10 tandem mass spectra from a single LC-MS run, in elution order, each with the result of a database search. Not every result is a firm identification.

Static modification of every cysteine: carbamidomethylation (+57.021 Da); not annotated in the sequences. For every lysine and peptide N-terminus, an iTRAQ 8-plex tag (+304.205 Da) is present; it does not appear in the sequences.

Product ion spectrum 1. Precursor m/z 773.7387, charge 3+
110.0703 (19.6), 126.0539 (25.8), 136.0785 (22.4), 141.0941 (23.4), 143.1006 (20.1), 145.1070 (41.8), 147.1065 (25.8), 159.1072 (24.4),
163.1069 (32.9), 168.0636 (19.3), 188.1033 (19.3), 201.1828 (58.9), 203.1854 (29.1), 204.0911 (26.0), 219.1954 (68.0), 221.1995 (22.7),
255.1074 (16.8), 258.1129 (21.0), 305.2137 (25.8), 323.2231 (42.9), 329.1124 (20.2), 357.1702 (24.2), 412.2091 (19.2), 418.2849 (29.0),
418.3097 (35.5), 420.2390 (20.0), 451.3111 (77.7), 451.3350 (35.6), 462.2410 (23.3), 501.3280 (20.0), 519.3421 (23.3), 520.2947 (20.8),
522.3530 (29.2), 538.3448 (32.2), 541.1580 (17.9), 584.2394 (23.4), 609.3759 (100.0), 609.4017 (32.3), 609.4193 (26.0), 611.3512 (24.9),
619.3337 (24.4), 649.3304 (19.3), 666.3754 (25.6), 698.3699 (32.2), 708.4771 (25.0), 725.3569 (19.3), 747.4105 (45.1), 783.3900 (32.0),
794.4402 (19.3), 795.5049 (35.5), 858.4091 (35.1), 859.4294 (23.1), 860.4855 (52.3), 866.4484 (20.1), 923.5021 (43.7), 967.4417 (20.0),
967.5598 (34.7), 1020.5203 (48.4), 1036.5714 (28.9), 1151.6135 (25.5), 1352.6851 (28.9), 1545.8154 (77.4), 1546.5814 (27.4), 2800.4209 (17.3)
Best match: LTM[+15.9949]QEIDNSN[+0.9840]GSVSAK
Est. probability: 60%
Also possible: LTM[+15.9949]QEIDN[+0.9840]SNGSVSAK [25%]; LTM[+15.9949]QEIDNSNGSVSAK picked at isotope +1 [5%]
The extra dalton could be deamidation or an isotope peak.
Measured neutral mass: 2318.194 Da
Fragment assignments, taking the likeliest candidate: 451.3111 y(1) | 522.3530 y(2) | 609.3759 y(3) | 519.3421 b(2) | 666.3754 b(3) | 794.4402 b(4) | 1036.5714 b(6) | 1151.6135 b(7) | 1352.6851 b(9) | 501.3280 b(2)-H2O | 305.2137 cleaved tag

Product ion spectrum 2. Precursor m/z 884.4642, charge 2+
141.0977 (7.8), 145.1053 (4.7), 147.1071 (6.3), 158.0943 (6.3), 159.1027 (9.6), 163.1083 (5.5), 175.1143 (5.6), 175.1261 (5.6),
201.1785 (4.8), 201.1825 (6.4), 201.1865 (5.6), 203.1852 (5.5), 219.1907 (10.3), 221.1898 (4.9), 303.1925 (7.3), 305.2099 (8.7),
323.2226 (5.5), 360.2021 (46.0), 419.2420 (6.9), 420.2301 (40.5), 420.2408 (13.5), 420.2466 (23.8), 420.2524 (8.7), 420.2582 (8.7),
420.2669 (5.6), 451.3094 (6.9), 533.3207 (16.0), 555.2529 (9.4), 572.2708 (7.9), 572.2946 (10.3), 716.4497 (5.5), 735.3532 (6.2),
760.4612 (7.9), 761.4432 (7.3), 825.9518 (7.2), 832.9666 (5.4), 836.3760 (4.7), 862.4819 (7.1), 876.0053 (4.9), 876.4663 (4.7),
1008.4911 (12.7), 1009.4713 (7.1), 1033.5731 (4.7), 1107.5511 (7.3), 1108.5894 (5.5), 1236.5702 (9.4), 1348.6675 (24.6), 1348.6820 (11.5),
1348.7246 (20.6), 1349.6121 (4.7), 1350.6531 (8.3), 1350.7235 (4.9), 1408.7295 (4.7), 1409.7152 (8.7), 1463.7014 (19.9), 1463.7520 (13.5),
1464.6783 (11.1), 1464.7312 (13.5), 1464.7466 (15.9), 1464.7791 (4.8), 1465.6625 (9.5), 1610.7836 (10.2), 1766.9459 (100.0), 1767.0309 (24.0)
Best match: N[+0.9840]LQVTATYPDGQR
Est. probability: 99%
Also possible: none close
Mass error: +1.8 ppm
Bonds covered: 8 of 12
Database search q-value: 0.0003
Measured neutral mass: 1766.914 Da
Stretches of unproven order: T5-A6, P9-D10, G11-R13
Fragment assignments: 360.2021 y(3) | 572.2708 y(5) | 735.3532 y(6) | 836.3760 y(7) | 1008.4911 y(9) | 1107.5511 y(10) | 1348.6820 y(12) | 420.2408 b(1) | 533.3207 b(2) | 760.4612 b(4) | 1033.5731 b(7) | 1408.7295 b(10) | 158.0943 y(1)-NH3 | 555.2529 y(5)-NH3

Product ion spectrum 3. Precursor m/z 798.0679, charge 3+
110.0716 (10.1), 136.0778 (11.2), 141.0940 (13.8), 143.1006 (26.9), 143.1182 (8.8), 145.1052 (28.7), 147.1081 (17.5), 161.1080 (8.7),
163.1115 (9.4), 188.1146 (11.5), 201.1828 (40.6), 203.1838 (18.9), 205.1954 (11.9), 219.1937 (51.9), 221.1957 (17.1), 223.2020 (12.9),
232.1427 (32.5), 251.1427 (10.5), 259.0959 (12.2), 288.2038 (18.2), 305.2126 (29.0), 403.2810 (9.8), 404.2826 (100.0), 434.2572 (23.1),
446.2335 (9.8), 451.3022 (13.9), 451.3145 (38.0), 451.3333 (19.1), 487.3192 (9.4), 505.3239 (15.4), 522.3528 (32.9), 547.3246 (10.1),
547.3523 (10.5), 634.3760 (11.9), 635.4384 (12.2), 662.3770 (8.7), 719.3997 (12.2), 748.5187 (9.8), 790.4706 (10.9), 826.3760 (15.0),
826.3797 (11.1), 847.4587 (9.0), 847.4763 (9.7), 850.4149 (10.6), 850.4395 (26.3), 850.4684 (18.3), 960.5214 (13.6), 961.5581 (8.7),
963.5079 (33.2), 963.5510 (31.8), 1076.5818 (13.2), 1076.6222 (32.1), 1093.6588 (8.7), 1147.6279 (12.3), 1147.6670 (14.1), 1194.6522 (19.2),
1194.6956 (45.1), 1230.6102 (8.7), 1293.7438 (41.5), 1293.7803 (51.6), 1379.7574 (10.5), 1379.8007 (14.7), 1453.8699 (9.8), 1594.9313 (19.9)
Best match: EIN[+0.9840]GAGINSSFAVHQDVDGR picked at isotope +1
Est. probability: 45%
Also possible: none close
Measured neutral mass: 2391.182 Da (M+1 peak)
Fragment assignments: 232.1427 y(2) | 446.2335 y(4) | 826.3797 y(7) | 1230.6102 y(11) | 434.2572 b(1) | 547.3523 b(2) | 662.3770 b(3) | 719.3997 b(4) | 847.4587 b(6) | 960.5214 b(7) | 634.3760 a(3) | 110.0716 immonium H

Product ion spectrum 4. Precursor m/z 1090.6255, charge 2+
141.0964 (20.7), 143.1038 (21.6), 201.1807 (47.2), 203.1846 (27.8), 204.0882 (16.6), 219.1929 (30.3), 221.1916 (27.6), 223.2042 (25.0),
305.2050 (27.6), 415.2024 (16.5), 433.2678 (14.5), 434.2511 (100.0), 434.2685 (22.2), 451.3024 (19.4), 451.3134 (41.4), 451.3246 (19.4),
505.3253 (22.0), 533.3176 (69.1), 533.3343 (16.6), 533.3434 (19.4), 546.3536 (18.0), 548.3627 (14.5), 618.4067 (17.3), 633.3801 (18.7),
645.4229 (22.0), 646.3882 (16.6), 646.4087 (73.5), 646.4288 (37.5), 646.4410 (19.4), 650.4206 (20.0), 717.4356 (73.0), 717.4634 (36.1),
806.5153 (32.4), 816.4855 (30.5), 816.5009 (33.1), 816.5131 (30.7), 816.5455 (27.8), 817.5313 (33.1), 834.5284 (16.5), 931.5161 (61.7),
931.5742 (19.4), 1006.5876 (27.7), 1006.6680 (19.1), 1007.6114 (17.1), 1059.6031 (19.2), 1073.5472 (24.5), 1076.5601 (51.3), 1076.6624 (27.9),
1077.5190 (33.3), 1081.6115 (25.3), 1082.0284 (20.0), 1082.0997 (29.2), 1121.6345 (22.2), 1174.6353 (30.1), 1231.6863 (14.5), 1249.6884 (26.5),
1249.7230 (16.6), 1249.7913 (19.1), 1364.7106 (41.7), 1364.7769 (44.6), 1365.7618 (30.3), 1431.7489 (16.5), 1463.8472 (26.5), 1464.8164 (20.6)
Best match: EVIAVN[+0.9840]QDSLGVQAK
Est. probability: 99%
Also possible: none close
Mass error: +2.5 ppm
Bonds covered: 12 of 14
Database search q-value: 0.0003
Measured neutral mass: 2179.236 Da
Stretches of unproven order: S9-L10, Q13-A14
Fragment assignments: 451.3134 y(1) | 650.4206 y(3) | 806.5153 y(5) | 1121.6345 y(8) | 1249.6884 y(9) | 1364.7106 y(10) | 434.2511 b(1) | 533.3176 b(2) | 646.4087 b(3) | 717.4356 b(4) | 816.5131 b(5) | 931.5161 b(6) | 1059.6031 b(7) | 1174.6353 b(8) | 1431.7489 b(11) | 633.3801 y(3)-NH3 | 1231.6863 y(9)-H2O | 505.3253 a(2) | 618.4067 a(3) | 1081.6115 precursor-H2O 2+ | 1082.0997 precursor-NH3 2+

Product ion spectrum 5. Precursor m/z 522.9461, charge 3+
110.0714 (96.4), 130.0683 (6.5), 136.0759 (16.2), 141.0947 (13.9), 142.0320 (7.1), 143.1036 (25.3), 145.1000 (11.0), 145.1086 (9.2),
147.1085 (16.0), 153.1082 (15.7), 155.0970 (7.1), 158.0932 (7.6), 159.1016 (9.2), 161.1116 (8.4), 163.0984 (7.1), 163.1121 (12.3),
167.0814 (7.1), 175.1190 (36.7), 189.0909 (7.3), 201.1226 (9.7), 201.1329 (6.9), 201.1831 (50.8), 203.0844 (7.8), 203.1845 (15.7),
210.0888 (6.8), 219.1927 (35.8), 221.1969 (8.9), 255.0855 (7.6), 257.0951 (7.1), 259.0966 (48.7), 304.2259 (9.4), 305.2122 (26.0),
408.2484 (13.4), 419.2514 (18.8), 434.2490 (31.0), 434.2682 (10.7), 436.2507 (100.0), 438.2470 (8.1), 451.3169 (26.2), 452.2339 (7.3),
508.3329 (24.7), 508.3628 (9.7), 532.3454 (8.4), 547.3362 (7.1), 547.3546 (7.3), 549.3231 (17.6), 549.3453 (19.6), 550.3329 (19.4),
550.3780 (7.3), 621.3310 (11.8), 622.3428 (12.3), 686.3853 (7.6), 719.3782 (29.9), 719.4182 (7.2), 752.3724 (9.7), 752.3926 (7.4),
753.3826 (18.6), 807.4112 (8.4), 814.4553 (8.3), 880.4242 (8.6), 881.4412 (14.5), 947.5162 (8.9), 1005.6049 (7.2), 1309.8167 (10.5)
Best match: MIHQMAVFER picked at isotope +1
Est. probability: 98%
Also possible: none close
Bonds covered: 6 of 9
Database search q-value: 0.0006
Measured neutral mass: 1565.816 Da (M+1 peak)
Stretches of unproven order: A6-E9
Fragment assignments: 175.1190 y(1) | 621.3310 y(5) | 752.3724 y(6) | 880.4242 y(7) | 436.2507 b(1) | 549.3453 b(2) | 686.3853 b(3) | 814.4553 b(4) | 158.0932 y(1)-NH3 | 408.2484 a(1) | 110.0714 immonium H | 305.2122 cleaved tag | 753.3826 y(6) M+1

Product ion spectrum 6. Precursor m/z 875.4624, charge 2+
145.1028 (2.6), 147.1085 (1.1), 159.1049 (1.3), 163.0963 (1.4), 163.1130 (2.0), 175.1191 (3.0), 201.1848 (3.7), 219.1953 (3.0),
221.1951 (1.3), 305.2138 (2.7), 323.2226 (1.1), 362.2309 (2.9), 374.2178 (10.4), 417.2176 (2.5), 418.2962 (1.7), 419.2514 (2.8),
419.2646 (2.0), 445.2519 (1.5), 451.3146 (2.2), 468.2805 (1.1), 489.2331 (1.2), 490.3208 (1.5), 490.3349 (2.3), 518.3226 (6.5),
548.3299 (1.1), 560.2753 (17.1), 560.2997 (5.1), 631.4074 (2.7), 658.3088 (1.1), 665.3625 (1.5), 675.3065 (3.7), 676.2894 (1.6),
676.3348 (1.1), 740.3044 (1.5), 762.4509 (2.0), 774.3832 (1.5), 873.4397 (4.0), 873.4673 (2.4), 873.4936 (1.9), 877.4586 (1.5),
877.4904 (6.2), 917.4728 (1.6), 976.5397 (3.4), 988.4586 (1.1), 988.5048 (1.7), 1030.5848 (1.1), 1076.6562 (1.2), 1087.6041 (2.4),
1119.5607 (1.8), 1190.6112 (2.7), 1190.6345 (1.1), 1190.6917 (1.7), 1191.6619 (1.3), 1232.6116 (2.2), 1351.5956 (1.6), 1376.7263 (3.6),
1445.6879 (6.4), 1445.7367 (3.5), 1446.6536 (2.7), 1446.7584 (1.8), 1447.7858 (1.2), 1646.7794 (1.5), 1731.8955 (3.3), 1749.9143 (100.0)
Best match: GGVIMDVVN[+0.9840]ADQAR
Est. probability: 99%
Also possible: none close
Mass error: +3.9 ppm
Bonds covered: 12 of 13
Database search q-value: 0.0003
Measured neutral mass: 1748.910 Da
Stretches of unproven order: Q12-A13
Fragment assignments: 175.1191 y(1) | 374.2178 y(3) | 489.2331 y(4) | 560.2753 y(5) | 675.3065 y(6) | 774.3832 y(7) | 873.4397 y(8) | 988.4586 y(9) | 1232.6116 y(11) | 362.2309 b(1) | 419.2514 b(2) | 518.3226 b(3) | 631.4074 b(4) | 762.4509 b(5) | 877.4904 b(6) | 976.5397 b(7) | 1190.6345 b(9) | 1376.7263 b(11) | 490.3349 a(3) | 1749.9143 precursor | 305.2138 cleaved tag

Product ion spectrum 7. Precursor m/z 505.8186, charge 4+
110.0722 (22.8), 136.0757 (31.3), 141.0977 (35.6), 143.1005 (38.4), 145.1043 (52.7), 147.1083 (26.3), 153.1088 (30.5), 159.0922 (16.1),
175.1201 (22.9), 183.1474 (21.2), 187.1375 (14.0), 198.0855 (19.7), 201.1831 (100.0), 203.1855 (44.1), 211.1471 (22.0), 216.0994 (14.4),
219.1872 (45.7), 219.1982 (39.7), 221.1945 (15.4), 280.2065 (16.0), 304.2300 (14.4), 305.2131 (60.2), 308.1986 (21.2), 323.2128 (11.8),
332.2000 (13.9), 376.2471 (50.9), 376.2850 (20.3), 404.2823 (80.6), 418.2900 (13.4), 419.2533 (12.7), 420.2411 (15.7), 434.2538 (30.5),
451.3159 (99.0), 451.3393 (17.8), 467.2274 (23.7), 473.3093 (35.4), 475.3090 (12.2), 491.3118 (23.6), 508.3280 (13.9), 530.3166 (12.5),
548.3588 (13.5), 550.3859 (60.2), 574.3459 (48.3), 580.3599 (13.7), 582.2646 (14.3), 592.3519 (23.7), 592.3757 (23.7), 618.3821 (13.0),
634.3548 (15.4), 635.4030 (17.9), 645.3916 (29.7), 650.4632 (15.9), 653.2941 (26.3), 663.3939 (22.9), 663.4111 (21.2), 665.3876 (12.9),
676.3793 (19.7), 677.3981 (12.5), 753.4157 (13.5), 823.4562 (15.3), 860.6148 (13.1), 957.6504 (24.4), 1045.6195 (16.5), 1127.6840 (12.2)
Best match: VSTALGSAAPPLVVK picked at isotope +2
Est. probability: 85%
Also possible: none close
Bonds covered: 6 of 14
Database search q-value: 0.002
Measured neutral mass: 2019.245 Da (M+2 peak)
Stretches of unproven order: L5-V13
Fragment assignments: 451.3159 y(1) | 550.3859 y(2) | 404.2823 b(1) | 491.3118 b(2) | 592.3519 b(3) | 663.3939 b(4) | 574.3459 b(3)-H2O | 645.3916 b(4)-H2O | 376.2850 a(1) | 635.4030 a(4) | 305.2131 cleaved tag

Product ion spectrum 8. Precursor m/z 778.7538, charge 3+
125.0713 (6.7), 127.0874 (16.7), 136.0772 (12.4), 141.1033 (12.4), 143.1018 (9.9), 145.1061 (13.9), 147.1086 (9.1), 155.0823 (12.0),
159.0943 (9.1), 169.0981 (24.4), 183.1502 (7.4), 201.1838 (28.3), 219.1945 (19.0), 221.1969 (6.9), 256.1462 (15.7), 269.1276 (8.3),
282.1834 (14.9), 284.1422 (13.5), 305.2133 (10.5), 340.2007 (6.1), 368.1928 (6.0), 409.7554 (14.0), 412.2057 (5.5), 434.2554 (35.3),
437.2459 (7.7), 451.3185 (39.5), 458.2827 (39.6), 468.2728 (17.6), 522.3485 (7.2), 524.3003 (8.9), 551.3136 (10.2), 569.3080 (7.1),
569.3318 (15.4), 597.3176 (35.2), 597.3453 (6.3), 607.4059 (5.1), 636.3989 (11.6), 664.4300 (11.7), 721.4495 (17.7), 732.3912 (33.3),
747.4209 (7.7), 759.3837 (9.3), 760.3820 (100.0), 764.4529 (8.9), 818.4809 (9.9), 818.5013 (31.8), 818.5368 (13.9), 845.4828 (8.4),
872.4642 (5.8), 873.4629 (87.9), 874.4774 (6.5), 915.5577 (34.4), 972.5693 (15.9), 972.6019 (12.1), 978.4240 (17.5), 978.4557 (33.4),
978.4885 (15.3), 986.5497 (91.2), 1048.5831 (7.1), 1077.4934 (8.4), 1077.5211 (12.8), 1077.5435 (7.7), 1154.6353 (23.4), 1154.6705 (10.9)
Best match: YTYMDVPIPWQNAK
Est. probability: 99%
Also possible: none close
Mass error: +2.4 ppm
Bonds covered: 10 of 13
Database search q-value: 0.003
Measured neutral mass: 2333.240 Da
Stretches of unproven order: M4-D5, P7-I8, P9-W10
Fragment assignments: 451.3185 y(1) | 522.3485 y(2) | 636.3989 y(3) | 764.4529 y(4) | 524.3003 y(6) 2+ | 468.2728 b(1) | 569.3318 b(2) | 732.3912 b(3) | 978.4557 b(5) | 1077.5211 b(6) | 747.4209 y(4)-NH3 | 874.4774 y(12)-H2O 2+ | 551.3136 b(2)-H2O | 136.0772 immonium Y | 159.0943 immonium W | 305.2133 cleaved tag

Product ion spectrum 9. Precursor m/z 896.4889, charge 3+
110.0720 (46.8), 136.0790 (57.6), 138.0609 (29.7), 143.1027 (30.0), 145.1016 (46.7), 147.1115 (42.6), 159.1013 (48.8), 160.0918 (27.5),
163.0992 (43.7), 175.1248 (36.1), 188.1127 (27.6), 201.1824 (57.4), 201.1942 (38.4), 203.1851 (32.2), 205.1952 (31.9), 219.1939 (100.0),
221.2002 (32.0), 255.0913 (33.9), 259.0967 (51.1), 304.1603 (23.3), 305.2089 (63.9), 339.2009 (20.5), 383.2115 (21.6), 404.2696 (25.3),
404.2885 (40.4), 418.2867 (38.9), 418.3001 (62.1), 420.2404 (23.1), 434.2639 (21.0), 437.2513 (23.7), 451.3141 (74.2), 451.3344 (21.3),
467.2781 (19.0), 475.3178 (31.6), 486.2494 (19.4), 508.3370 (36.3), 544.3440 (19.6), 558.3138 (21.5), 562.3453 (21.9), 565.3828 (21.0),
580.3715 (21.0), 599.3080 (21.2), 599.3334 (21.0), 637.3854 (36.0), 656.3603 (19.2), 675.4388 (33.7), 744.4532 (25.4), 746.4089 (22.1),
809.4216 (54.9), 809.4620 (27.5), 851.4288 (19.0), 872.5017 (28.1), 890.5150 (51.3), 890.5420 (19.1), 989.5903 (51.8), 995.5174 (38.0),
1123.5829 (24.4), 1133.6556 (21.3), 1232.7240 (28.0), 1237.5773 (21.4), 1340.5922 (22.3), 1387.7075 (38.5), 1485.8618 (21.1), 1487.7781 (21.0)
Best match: IGSLSQVSGVLGCQWGDEGK picked at isotope +2
Est. probability: 98%
Also possible: none close
Bonds covered: 14 of 19
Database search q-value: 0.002
Measured neutral mass: 2686.445 Da (M+2 peak)
Stretches of unproven order: S5-Q6, S8-G9, L11-C13, G16-D17
Fragment assignments: 451.3141 y(1) | 508.3370 y(2) | 637.3854 y(3) | 809.4216 y(5) | 995.5174 y(6) | 1123.5829 y(7) | 418.3001 b(1) | 475.3178 b(2) | 562.3453 b(3) | 675.4388 b(4) | 890.5150 b(6) | 989.5903 b(7) | 1133.6556 b(9) | 1232.7240 b(10) | 544.3440 b(3)-H2O | 744.4532 b(5)-H2O | 872.5017 b(6)-H2O

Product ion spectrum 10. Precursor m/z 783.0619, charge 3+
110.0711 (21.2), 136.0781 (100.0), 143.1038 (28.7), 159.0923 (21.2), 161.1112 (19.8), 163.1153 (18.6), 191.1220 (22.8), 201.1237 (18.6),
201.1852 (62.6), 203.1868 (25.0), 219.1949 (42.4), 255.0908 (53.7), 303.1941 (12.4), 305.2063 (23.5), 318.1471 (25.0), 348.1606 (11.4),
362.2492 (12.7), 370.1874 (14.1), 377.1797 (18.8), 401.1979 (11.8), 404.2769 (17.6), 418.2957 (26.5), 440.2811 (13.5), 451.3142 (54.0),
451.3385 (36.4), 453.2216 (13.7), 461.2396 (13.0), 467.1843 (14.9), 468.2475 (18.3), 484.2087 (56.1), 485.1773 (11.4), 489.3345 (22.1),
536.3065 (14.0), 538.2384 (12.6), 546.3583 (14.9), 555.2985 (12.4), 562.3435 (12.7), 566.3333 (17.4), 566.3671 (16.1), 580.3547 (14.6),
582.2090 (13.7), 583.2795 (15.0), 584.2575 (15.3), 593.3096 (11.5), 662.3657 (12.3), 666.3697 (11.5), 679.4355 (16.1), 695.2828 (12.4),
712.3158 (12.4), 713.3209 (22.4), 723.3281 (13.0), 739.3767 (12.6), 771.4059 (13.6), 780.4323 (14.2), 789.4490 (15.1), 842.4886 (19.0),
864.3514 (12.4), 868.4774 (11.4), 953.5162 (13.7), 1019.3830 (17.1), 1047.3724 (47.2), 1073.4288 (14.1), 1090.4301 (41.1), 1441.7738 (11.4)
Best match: GLQADGFQDAGSDAEEK picked at isotope +1
Est. probability: 50%
Also possible: none close
Measured neutral mass: 2346.164 Da (M+1 peak)
Fragment assignments: 451.3142 y(1) | 580.3547 y(2) | 780.4323 y(4) | 789.4490 b(5) | 562.3435 y(2)-H2O

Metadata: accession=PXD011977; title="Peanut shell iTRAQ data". The sample under study is from Arachis hypogaea. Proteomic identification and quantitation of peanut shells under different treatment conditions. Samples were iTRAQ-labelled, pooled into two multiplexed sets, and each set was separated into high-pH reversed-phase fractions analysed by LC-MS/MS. The sample: run type: fraction series; material: shell; extract: high-pH reversed-phase peptide fraction; itraq channels: mixed treatment conditions. The enzyme used for digestion was trypsin. Instrument for these spectra: TripleTOF 5600.